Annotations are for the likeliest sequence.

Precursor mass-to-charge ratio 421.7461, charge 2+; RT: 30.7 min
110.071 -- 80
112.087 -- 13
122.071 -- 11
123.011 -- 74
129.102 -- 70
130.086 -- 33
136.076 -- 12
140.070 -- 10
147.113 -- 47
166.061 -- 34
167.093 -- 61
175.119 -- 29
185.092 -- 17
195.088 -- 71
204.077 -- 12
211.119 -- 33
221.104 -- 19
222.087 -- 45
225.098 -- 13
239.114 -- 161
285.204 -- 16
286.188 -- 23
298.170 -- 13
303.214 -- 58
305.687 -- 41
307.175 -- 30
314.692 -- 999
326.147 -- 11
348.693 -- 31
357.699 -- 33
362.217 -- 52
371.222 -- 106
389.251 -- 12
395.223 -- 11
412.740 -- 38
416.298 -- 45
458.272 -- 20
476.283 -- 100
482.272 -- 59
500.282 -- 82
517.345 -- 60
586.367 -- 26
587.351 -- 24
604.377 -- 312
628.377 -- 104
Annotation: 604.377: y5; 239.114: b2; 371.222: y6^2+; 110.071: Imm-H; 129.102: y1-H2O; 517.345: y4; 303.214: y2; 362.217: y6-H2O^2+; 147.113: y1; 416.298: y3; 412.740: precursor-H2O^2+; 211.119: a2; 130.086: y1-NH3; 348.693: b6^2+; 586.367: y5-H2O; 587.351: y5-NH3; 286.188: y2-NH3; 458.272: int STIR; 221.104: b2-H2O; 285.204: y2-H2O; 112.087: Imm-R-NH3; 326.147: b3
Sequence: THSTIRK
Reliability: confident, 99%
Next best: nothing close
Formula: C35H63N13O11
Calculated monoisotopic mass: 841.4770 Da
Precursor error: +0.8 ppm
Intensity explained: 40%
Bond coverage: 6 of 6
Protein's organism: Dehalobacter restrictus

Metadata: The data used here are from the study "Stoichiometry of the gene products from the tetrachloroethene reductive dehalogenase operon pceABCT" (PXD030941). Taxonomy: Dehalobacter restrictus. The proteins underwent trypsin digestion. Acquisition details: instrument Orbitrap Exploris 480, fragmentation HCD.